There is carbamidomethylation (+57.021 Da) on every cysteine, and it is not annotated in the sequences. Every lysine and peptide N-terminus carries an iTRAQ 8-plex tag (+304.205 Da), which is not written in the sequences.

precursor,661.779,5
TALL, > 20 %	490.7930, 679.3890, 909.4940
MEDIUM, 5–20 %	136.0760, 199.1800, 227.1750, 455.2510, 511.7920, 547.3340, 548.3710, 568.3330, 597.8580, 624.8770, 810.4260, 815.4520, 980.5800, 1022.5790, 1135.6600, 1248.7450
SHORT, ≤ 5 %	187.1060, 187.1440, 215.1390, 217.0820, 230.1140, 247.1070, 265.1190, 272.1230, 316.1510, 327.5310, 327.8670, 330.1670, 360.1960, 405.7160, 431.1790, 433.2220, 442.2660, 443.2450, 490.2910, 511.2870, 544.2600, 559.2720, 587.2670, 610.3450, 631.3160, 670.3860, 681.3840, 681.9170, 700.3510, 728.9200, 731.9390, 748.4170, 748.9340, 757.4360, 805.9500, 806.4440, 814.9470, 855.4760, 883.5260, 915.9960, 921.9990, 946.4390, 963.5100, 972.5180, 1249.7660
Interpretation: TFGAEVLLLLTDVDGVYTLPPTHPK - 0.99
Mods: only the fixed ones
Elemental formula: C140[13C]14H246N34[15N]2O43
Theoretical neutral mass: 3303.8580 Da
Bond coverage: 18 of 24
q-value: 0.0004
Organism: Phaeodactylum tricornutum
Measured neutral mass: 3303.859 Da
Order not fixed by the main ion series: T1-G3, D12-V13, P21-H23, P24-K25
Peak labels: y6^2+ = 490.7930 | y9^2+ = 679.3890 | b6 = 909.4940 | b5 = 810.4260 | b7 = 1022.5790 | y6 = 980.5800 | y8^2+ = 597.8580 | b8 = 1135.6600 | y7^2+ = 547.3340 | Imm-Y = 136.0760 | y2 = 548.3710 | y12^2+ M+1 = 815.4520 | int. LL = 227.1750 | int. LL-CO = 199.1800 | b9 = 1248.7450 | y5^2+ = 442.2660 | y9-H2O^2+ = 670.3860 | y11^2+ = 757.4360 | y12^2+ = 814.9470 | y5 = 883.5260 | y15^2+ = 972.5180 | int. YT = 265.1190 | int. VDG = 272.1230 | int. TD = 217.0820 | int. LT-CO = 187.1440 | y6^3+ M+1 = 327.8670 | int. LTD = 330.1670 | y6^3+ = 327.5310 | int. YT-H2O = 247.1070 | int. LT = 215.1390 | y10^2+ = 728.9200 | b3 = 610.3450 | b4 = 681.3840 | int. LLTD = 443.2450 | y14^2+ = 921.9990 | y13-H2O^2+ = 855.4760 | y15-H2O^2+ = 963.5100 | int. TDV = 316.1510

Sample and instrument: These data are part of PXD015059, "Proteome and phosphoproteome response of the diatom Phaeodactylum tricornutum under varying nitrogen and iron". Species: Phaeodactylum tricornutum. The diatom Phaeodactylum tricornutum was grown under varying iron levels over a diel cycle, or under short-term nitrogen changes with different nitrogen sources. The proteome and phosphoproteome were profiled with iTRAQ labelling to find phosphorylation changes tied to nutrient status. Sample details: material: cells. Protein cleavage by trypsin. Analysis was carried out on LTQ Orbitrap Velos.